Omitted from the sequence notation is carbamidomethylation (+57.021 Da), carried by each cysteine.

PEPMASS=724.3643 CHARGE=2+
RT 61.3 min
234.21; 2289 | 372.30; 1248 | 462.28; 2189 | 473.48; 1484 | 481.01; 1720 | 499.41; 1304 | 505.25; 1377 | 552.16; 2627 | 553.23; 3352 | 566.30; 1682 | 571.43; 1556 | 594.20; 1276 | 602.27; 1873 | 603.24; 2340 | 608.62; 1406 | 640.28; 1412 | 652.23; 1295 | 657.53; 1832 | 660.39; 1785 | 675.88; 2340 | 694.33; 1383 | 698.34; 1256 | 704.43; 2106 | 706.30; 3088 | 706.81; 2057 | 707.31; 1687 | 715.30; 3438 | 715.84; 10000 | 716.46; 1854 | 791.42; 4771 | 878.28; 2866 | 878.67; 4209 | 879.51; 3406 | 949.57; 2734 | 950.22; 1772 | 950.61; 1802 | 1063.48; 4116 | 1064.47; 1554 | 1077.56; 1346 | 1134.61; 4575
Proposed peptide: EAIANASSLEEVSK, almost certain, 99%
Mods: none | Formula: C60H102N16O25 | Error: -4.2 ppm | Explained intensity: 46% | Backbone bonds with an ion: 8 of 13 | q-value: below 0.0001 | Source protein: U2A'/phosphoprotein 32 family A C-terminal domain-containing protein (AB1Y20_021760, A0AB34JM51) | Protein's organism: Prymnesium parvum | Observed mass: 1446.714 Da | Order not fixed by the main ion series: E1-I3, L9-E10, E11-V12, S13-K14
Assignments: y2 (234.21), y4 (462.28), y6 (704.43), y7 (791.42), y8 (878.67), y9 (949.57), y10 (1063.48), y11 (1134.61), b5 (499.41), b6-NH3 (553.23), b7-NH3 (640.28), parent-H2O++ (715.84), y10 13C (1064.47)

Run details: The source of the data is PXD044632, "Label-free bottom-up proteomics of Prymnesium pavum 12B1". The sample was taken from Prymnesium parvum. The peptides result from digestion with trypsin. The mass spectrometer used was Orbitrap Fusion, with CID as the fragmentation method. Fragment m/z values are accurate only to about 0.5.